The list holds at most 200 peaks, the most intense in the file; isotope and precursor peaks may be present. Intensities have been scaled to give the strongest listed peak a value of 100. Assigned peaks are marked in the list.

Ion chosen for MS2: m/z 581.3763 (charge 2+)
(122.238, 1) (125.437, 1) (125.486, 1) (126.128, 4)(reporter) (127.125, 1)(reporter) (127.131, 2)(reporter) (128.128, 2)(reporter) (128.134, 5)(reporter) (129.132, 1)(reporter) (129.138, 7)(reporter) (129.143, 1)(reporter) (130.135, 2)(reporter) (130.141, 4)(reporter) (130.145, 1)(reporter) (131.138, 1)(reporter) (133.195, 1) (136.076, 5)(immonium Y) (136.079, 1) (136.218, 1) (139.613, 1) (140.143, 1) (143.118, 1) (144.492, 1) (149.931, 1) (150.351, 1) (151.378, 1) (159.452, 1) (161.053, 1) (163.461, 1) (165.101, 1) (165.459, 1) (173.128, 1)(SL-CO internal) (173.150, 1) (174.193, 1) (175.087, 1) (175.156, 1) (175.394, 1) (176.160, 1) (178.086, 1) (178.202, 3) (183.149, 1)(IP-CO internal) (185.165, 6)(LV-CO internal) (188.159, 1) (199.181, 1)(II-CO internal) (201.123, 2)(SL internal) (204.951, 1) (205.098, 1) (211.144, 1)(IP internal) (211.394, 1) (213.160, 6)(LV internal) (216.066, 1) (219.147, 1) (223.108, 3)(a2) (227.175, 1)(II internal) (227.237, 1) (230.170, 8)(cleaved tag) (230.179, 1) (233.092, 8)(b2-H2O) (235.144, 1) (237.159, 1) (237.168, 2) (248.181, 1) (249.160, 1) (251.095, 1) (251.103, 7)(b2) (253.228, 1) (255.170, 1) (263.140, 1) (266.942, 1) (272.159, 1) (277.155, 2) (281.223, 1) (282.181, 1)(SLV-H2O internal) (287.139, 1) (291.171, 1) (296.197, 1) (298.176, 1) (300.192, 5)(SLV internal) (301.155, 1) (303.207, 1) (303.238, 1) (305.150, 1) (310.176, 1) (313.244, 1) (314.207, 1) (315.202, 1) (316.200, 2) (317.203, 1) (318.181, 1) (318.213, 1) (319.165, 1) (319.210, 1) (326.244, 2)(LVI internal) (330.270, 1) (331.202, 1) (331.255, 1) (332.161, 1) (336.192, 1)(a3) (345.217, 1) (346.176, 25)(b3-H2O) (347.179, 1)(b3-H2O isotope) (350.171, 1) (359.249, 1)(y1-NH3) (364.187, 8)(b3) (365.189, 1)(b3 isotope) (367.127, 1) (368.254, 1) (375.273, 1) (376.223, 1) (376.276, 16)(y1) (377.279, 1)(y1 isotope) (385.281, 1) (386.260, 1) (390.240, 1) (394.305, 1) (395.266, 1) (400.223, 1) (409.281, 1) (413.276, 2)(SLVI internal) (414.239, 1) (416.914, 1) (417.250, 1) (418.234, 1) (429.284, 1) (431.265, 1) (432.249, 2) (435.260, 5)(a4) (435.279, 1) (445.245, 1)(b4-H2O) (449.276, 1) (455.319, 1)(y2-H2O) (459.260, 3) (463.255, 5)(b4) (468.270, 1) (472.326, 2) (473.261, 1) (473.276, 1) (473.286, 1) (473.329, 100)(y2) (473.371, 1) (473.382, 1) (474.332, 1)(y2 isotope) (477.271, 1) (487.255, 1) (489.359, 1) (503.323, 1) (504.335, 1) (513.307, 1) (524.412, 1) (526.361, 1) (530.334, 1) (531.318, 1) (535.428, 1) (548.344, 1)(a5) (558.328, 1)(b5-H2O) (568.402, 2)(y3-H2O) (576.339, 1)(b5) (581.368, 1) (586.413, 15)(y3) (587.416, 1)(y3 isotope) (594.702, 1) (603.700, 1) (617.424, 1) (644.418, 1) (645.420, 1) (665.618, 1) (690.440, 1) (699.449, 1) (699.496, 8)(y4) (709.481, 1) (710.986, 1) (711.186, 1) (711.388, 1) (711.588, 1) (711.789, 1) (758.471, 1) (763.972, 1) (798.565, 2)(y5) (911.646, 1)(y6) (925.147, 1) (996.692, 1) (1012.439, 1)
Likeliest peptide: YSLVIIPK[TMT6plex] (99%)
Formula: C54[13C]4H97N10[15N]O13; Error: +0.7 ppm; Explained intensity: 85%; Protein: Mitochondrial pyruvate carrier 2 (Mpc2, Q9D023); Location: 85-92; Protein's organism: Mus musculus; Observed mass: 1160.738 Da; Order taken from the database: Y1-S2

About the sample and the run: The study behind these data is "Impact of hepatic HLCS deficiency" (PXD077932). The sample was obtained from Mus musculus. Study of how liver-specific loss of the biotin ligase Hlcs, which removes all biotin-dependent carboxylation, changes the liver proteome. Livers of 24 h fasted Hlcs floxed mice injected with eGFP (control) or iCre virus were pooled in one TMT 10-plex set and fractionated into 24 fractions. Sample details: run type: fraction series; material: liver; genotype: Hlcs floxed; time: 24 h fasted; tmt mix: eGFP-injected control and iCre-injected Hlcs liver knockout; fraction: 9. The digestion used trypsin. Setup: Orbitrap Fusion Lumos, HCD.